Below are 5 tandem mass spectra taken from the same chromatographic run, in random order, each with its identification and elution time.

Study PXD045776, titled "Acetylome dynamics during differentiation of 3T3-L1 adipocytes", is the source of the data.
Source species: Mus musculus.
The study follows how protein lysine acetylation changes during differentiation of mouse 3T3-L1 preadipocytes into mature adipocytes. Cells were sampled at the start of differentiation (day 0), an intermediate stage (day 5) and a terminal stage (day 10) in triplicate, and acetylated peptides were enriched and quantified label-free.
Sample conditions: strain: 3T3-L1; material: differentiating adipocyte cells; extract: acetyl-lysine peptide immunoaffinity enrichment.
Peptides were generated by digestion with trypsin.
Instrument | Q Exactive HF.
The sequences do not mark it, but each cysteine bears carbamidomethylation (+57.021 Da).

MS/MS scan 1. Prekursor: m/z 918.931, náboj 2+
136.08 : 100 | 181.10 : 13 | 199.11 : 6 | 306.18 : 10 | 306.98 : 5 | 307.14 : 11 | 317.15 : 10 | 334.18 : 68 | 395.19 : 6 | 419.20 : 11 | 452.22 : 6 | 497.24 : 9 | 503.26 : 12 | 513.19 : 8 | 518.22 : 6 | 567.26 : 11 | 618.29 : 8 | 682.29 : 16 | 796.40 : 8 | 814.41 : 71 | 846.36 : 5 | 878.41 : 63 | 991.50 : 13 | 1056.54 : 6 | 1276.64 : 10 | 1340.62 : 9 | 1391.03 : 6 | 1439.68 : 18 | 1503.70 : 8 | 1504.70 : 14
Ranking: {"YK(ac)YGYEIPVDM(ox)LCK": "90%", "(ac)-YKYGYEIPVDM(ox)LCK": "5%"}
Peak assignments (best match): 307.14 y2 | 567.26 y4 | 682.29 y5 | 878.41 y7 | 991.50 y8 | 1340.62 y11 | 1503.70 y12 | 334.18 b2 | 497.24 b3 | 846.36 b6 | 503.26 y4-CH4SO | 618.29 y5-CH4SO | 814.41 y7-CH4SO | 1056.54 y9-CH4SO | 1439.68 y12-CH4SO | 317.15 b2-NH3 | 306.18 a2 | 513.19 internal-YGYE | 136.08 immonium Y | 1504.70 y12 13C
Elution time: 76.7 minutes

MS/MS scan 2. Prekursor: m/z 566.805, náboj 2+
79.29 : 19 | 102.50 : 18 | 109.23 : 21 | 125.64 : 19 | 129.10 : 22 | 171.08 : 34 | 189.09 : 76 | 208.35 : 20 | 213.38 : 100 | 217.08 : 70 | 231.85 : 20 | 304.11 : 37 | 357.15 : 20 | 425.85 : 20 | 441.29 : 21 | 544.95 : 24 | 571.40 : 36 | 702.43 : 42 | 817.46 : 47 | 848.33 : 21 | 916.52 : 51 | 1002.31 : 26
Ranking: {"SEVDMLK(ac)IR": "99%"}
Peak assignments: 571.40 y4 | 702.43 y5 | 817.46 y6 | 916.52 y7 | 217.08 b2 | 189.09 a2
Elution time: 73.8 minutes

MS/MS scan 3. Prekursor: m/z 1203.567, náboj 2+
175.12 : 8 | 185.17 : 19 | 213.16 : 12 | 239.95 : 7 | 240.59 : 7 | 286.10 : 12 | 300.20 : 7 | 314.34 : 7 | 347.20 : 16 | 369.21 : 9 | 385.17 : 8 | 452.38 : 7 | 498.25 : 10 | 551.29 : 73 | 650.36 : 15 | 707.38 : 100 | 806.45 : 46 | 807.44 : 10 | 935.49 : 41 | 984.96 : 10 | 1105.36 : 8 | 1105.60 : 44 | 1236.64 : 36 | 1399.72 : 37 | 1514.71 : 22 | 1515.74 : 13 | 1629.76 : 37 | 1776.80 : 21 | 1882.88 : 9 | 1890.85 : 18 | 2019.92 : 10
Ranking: {"LVSSENFDDYMK(ac)EVGVGFATR": "99%"}
Peak assignments: 175.12 y1 | 347.20 y3 | 551.29 y5 | 650.36 y6 | 707.38 y7 | 806.45 y8 | 935.49 y9 | 1105.60 y10 | 1236.64 y11 | 1399.72 y12 | 1514.71 y13 | 1629.76 y14 | 1776.80 y15 | 1890.85 y16 | 2019.92 y17 | 213.16 b2 | 300.20 b3 | 369.21 b4-H2O | 498.25 b5-H2O | 185.17 a2
Elution time: 106.9 minutes

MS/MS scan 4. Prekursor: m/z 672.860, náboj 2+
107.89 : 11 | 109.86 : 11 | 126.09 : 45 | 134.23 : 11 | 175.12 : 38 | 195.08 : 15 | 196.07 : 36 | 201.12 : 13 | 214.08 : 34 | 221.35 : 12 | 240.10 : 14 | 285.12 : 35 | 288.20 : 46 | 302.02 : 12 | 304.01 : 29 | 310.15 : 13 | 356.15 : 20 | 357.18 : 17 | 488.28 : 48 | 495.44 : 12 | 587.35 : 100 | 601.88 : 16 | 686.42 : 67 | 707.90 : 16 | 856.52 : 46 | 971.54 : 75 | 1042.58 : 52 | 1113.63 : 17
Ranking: {"GSSAADK(ac)VVAEIR": "99%"}
Peak assignments: 175.12 y1 | 288.20 y2 | 488.28 y4 | 587.35 y5 | 686.42 y6 | 856.52 y7 | 971.54 y8 | 1042.58 y9 | 1113.63 y10 | 214.08 b3-H2O | 285.12 b4-H2O | 356.15 b5-H2O | 357.18 internal-ADK(ac) | 126.09 immonium K(ac)-NH3
Elution time: 61.9 minutes

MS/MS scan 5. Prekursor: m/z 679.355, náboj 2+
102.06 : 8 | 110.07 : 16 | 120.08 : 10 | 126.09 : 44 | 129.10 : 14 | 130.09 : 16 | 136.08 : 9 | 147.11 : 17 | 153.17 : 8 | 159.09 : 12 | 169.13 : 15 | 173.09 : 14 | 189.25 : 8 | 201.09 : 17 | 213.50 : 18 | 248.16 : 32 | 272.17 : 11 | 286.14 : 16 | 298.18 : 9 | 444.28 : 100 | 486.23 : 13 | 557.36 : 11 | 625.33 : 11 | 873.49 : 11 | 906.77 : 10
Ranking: {"AEDK(ac)EWIPVTK": "99%"}
Peak assignments: 147.11 y1 | 248.16 y2 | 444.28 y4 | 557.36 y5 | 201.09 b2 | 129.10 y1-H2O | 130.09 y1-NH3 | 173.09 a2 | 286.14 internal-DK(ac) | 298.18 internal-PVT | 102.06 immonium E | 126.09 immonium K(ac)-NH3 | 159.09 immonium W
Elution time: 61.4 minutes